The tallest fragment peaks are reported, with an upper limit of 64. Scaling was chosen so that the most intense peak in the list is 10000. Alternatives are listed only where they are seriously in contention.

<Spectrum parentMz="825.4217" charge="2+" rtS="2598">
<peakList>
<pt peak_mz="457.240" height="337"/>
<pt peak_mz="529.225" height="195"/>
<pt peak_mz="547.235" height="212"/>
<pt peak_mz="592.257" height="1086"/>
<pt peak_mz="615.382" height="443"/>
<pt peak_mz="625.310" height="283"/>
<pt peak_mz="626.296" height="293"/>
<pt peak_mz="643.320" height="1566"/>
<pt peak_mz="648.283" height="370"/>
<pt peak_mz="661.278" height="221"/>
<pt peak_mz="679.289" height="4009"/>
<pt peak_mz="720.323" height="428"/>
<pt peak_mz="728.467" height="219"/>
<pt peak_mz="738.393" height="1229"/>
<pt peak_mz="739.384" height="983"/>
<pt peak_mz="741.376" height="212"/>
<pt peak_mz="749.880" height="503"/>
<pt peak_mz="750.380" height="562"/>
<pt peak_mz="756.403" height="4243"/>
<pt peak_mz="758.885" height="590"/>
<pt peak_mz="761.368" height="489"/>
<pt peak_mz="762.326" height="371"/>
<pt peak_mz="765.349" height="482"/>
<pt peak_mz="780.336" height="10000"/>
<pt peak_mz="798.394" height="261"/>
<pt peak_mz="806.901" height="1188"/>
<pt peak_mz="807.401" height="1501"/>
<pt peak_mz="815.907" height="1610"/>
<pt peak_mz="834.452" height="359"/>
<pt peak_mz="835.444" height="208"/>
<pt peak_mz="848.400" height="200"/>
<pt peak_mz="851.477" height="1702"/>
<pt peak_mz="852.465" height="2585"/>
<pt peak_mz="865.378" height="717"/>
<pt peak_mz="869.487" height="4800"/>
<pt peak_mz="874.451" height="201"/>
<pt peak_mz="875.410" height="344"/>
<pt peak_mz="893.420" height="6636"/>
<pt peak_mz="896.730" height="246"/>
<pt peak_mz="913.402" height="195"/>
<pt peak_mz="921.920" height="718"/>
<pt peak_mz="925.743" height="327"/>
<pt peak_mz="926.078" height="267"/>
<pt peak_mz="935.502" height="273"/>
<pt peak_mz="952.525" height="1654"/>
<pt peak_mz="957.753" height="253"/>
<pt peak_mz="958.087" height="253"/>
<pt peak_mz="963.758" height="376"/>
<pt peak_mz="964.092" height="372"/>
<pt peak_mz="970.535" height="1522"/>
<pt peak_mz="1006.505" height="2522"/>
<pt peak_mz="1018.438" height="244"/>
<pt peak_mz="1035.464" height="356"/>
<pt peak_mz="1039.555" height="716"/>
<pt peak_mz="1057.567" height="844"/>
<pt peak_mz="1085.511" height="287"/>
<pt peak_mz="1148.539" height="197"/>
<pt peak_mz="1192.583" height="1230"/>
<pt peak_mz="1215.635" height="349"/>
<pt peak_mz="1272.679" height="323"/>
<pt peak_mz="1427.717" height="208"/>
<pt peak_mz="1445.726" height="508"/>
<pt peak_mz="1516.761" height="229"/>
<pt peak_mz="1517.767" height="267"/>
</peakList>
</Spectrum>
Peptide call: DYVDNSDLILNIGAK
How sure: probable
Other candidates: n/a
PTMs: none | Theoretical neutral mass: 1648.8308 Da | Precursor mass error: -1.2 ppm | Share of listed intensity explained: 3% | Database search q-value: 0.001
Annotation: {"y_6": 615.382, "y_7": 728.467, "y_12": 1272.679, "b_9": 1035.464, "b_10": 1148.539, "b_9-NH3": 1018.438}

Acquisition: Derived from Staphylococcus aureus. Conditions of this sample: strain: USA300 JE2; material: cells; medium: tryptic soy agar with 100 mM MgCl2; time: 24 h growth; extract: streptavidin enrichment of probe-labelled proteins. Proteins were subjected to digestion with trypsin. The instrument was LTQ Orbitrap, and the fragmentation method was CID.